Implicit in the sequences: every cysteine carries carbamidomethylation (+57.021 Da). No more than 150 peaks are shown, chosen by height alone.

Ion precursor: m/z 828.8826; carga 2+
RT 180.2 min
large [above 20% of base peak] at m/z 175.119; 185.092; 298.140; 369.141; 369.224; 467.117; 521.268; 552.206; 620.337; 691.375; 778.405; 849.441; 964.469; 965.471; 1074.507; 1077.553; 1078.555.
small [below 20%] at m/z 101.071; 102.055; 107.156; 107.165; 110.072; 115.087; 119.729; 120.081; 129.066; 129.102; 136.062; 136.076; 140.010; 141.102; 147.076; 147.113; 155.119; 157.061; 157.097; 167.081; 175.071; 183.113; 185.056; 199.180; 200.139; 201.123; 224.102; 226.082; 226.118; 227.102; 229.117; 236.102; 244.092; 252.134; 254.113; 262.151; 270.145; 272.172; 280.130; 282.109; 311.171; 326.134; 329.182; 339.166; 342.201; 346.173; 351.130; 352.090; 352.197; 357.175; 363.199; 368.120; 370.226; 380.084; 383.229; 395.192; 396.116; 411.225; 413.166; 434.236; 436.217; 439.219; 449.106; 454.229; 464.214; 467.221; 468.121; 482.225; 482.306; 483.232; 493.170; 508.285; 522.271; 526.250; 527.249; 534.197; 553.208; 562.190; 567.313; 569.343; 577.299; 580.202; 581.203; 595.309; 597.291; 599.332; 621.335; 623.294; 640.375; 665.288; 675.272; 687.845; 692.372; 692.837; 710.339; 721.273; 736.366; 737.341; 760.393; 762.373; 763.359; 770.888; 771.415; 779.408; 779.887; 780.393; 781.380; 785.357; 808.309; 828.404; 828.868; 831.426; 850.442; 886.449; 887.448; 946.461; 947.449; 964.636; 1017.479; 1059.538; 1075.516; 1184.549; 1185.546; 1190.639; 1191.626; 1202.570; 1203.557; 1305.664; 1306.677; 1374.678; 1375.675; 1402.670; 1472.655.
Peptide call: SPS[Phospho]DLLDASAVSATSR
Probability correct: 90%
Calculated mass: 1655.7404 Da
Error: +6.2 ppm
Explained intensity: 64%
Protein match: Syntaxin-10 (STX10, O60499)
Taxon: Homo sapiens
Observed mass: 1655.751 Da
Ions assigned:
- y1, 175.12
- y2, 262.15
- y3, 363.20
- y4, 434.24
- y5, 521.27
- y6, 620.34
- y7, 691.38
- y8, 778.41
- y9, 849.44
- y10, 964.47
- y11, 1077.55
- y12, 1190.64
- y13, 1305.66
- y14, 1472.66
- y15^2+, 785.36
- b2, 185.09
- b3, 352.09
- b4, 467.12
- b5, 580.20
- b7, 808.31
- y3-17, 346.17
- y8-18, 760.39
- y9-18, 831.43
- y10-18, 946.46
- y10-17, 947.45
- y11-18, 1059.54
- y14-98, 1374.68
- y14-98^2+, 687.85
- y15-98^2+, 736.37
- b2-18, 167.08
- b3-98, 254.11
- b4-98, 369.14
- b4-18, 449.11
- b5-98, 482.23
- b5-18, 562.19
- b6-98, 595.31
- b6-18, 675.27
- b7-98, 710.34
- b8-98, 781.38
- a2, 157.10
- a5, 552.21
- prec-98^2+, 779.89
- DL-28 internal, 201.12
- DL internal, 229.12
- ASAV internal, 329.18
- DLL internal, 342.20
- PS[Phospho]D internal, 380.08
- S[Phospho]DL internal, 396.12
- PS[Phospho]DL internal, 493.17
- b4 M+1, 468.12
- b5-98 M+1, 483.23
- y5 M+1, 522.27
- a5 M+1, 553.21
- b5 M+1, 581.20
- y6 M+1, 621.34
- y7 M+1, 692.37
- y8 M+1, 779.41
- prec-98^2+ M+1, 780.39
- y9 M+1, 850.44
- y10 M+1, 965.47
- y11 M+1, 1078.56
- y13 M+1, 1306.68
- y14-98 M+1, 1375.68

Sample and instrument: The sample was prepared from Homo sapiens. Experimental condition: health: multiple myeloma; strain: AMO-1; extract: phosphopeptide enrichment (Fe3+-IMAC). Digestion was done with trypsin. Data were collected with HCD fragmentation on Q Exactive Plus.